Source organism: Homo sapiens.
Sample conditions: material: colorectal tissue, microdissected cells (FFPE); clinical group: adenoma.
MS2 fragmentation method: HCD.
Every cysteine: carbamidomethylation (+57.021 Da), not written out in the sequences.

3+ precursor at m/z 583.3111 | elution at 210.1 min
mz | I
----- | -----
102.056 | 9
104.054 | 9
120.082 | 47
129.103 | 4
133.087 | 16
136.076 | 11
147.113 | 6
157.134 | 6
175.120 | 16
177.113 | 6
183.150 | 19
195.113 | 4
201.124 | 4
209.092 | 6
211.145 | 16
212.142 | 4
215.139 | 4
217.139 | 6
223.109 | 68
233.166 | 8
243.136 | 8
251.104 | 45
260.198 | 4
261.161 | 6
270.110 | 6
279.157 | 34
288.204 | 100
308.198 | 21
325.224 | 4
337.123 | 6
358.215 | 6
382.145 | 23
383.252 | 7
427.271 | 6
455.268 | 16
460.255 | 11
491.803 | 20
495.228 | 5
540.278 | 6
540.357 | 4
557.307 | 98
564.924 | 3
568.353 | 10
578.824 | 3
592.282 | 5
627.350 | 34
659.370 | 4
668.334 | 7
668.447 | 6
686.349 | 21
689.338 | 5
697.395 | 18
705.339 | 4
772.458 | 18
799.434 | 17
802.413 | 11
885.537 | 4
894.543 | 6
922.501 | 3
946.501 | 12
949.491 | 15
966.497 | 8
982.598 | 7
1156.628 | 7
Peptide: SYMLPPLFLEPGDLR (0.99)
Error: +5.7 ppm | Bond coverage: 12 of 14 | Source protein: Cytochrome c oxidase subunit 2 (MT-CO2, P00403) | Position in protein: 120-134 | Stretches of unproven order: S1-Y2, G12-D13
What each peak is:
m/z 102.056: immonium E
m/z 104.054: immonium M
m/z 120.082: immonium F
m/z 136.076: immonium Y
m/z 175.120: y1
m/z 183.150: int(LP-CO)
m/z 195.113: int(PP)
m/z 211.145: int(LP)
m/z 215.139: int(LE-CO)
m/z 223.109: a2
m/z 233.166: int(LF-CO)
m/z 243.136: int(LE)
m/z 251.104: b2
m/z 261.161: int(LF)
m/z 270.110: int(PGD)
m/z 279.157: y5++
m/z 288.204: y2
m/z 308.198: int(LPP)
m/z 358.215: int(PLF)
m/z 382.145: b3
m/z 455.268: int(PPLF)
m/z 460.255: y4
m/z 495.228: b4
m/z 540.278: y5-NH3
m/z 557.307: y5
m/z 568.353: int(PPLFL)
m/z 578.824: y10++
m/z 592.282: b5
m/z 627.350: y11++
m/z 668.334: y6-H2O
m/z 686.349: y6
m/z 689.338: b6
m/z 697.395: int(PPLFLE)
m/z 799.434: y7
m/z 802.413: b7
m/z 946.501: y8
m/z 949.491: b8